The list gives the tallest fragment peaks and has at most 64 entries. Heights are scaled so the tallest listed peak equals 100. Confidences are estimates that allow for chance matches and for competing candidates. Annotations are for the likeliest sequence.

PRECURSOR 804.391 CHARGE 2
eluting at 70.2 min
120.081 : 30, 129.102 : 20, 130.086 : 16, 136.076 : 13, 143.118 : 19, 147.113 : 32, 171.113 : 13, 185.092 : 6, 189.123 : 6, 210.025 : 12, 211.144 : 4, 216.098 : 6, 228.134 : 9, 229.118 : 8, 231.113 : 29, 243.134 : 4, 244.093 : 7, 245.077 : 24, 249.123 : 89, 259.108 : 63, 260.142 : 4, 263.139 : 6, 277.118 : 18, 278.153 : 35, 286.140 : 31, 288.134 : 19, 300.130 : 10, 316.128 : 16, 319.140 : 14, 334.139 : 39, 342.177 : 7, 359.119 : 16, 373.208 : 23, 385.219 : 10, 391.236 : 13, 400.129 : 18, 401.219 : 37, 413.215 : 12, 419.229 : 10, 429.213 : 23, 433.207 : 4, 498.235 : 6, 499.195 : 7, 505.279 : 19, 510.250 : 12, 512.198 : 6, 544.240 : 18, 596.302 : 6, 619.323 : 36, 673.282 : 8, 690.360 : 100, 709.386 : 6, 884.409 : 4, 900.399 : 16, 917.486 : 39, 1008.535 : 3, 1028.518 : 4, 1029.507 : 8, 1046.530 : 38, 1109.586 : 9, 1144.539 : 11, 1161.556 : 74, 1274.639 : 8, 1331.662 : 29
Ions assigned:
- 120.081: Imm-F
- 129.102: y1-H2O
- 130.086: y1-NH3
- 143.118: GL-CO internal
- 147.113: y1
- 171.113: GL internal
- 216.098: EN-CO internal
- 228.134: NI internal
- 229.118: LD internal
- 244.093: EN internal
- 245.077: DE internal
- 249.123: a2
- 259.108: b2-H2O
- 260.142: y2-H2O
- 277.118: b2
- 278.153: y2
- 286.140: GLD internal
- 300.130: ANN internal
- 316.128: b3-H2O
- 334.139: b3
- 342.177: NNI internal
- 359.119: DEN internal
- 391.236: y3
- 413.215: NIAN internal
- 429.213: b4-H2O
- 433.207: FGLD internal
- 505.279: y4
- 544.240: b5-H2O
- 619.323: y5
- 673.282: b6-H2O
- 690.360: y6
- 917.486: y8
- 1028.518: y9-H2O
- 1029.507: y9-NH3
- 1046.530: y9
- 1144.539: y10-NH3
- 1161.556: y10
- 1274.639: y11
- 1331.662: y12
Candidates, best first:
#1 EFGLDENIANNIMK (very strong)
Intensity explained: 77%
Backbone bonds with an ion: 11 of 13
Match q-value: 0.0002
Source protein: fumarate hydratase (PLOB_00008782, A0ABN8QRP1)
Organism: Porites lobata
Measured neutral mass: 1606.767 Da
Order not shown by the fragments: E1-F2, N7-I8

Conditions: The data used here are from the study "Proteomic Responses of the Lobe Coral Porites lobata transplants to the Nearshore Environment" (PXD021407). Species sampled: Porites lobata. Sample conditions: material: coral fragment; extract: host S9 post-mitochondrial protein fraction, tryptic digest. Enzyme used for proteolysis: trypsin. For these measurements the instrument was Q Exactive and fragmentation was done by HCD.